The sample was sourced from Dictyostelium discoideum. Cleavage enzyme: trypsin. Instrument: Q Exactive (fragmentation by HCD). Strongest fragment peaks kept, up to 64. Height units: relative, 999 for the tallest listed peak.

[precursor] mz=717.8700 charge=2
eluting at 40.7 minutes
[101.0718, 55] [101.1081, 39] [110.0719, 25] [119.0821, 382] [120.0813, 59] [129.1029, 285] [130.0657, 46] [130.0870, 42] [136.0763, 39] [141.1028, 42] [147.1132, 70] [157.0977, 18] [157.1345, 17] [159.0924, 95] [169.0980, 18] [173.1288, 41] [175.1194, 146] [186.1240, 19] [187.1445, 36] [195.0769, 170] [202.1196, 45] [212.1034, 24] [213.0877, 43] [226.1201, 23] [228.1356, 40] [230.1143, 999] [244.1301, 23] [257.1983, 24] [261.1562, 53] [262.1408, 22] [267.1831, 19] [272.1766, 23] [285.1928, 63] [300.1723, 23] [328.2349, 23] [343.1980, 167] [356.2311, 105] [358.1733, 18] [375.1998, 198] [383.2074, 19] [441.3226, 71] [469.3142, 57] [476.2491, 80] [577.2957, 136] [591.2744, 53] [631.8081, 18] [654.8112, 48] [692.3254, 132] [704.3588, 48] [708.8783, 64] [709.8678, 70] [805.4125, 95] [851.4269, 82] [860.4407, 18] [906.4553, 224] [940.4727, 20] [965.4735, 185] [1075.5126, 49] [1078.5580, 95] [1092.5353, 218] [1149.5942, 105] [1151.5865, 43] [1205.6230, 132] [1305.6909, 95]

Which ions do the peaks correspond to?
147.1132 y1, 261.1562 y2, 375.1998 y3, 476.2491 y4, 577.2957 y5, 692.3254 y6, 805.4125 y7, 906.4553 y8, 1092.5353 y9, 1205.6230 y10, 230.1143 b2, 343.1980 b3, 129.1029 y1-H2O, 130.0870 y1-NH3, 244.1301 y2-NH3, 358.1733 y3-NH3, 1075.5126 y9-NH3, 212.1034 b2-H2O, 213.0877 b2-NH3, 202.1196 a2, 272.1766 internal IW-CO, 300.1723 internal IW, 101.0718 immonium Q, 101.1081 immonium K, 159.0924 immonium W

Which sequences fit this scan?
TQIWTIDTTNNK
Confidence: secure
Likely also present: KGVAINFITDAER/2 at m/z 717.40, with 175.1194 y1, 186.1240 b2, 285.1928 b3, 356.2311 b4, 469.3142 b5, 591.2744 y5, 704.3588 y6, 851.4269 y7, 965.4735 y8, 1078.5580 y9, 1149.5942 y10, 1305.6909 y12